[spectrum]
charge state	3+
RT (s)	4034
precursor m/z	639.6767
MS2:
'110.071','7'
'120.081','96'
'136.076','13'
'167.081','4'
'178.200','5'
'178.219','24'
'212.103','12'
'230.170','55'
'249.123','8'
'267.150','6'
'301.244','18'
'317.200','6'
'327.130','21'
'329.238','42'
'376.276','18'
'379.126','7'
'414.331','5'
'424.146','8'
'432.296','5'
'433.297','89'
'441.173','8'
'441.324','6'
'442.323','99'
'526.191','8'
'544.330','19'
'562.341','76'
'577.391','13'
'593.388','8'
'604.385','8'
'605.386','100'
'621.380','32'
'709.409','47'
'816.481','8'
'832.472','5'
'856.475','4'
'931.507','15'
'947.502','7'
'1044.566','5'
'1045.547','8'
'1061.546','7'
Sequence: (tmt)-VLYP(ox)NDNFFEGK(tmt) - medium
Fragment ions: 120.081 -> F immonium, 136.076 -> Y immonium, 230.170 -> tag ion, 301.244 -> a1, 329.238 -> b1, 376.276 -> y1, 414.331 -> a2, 433.297 -> y2, 442.323 -> b2, 544.330 -> y3-H2O, 562.341 -> y3, 577.391 -> a3, 605.386 -> b3, 709.409 -> y4, 832.472 -> b5, 856.475 -> y5, 947.502 -> b6, 1061.546 -> b7

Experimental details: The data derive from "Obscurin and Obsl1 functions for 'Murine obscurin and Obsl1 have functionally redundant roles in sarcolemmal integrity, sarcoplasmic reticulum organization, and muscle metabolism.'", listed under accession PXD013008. The material is from Mus musculus. Experimental condition: run type: fraction series; material: tibialis anterior muscle. Digest: trypsin. Setup: LTQ Orbitrap Elite, HCD.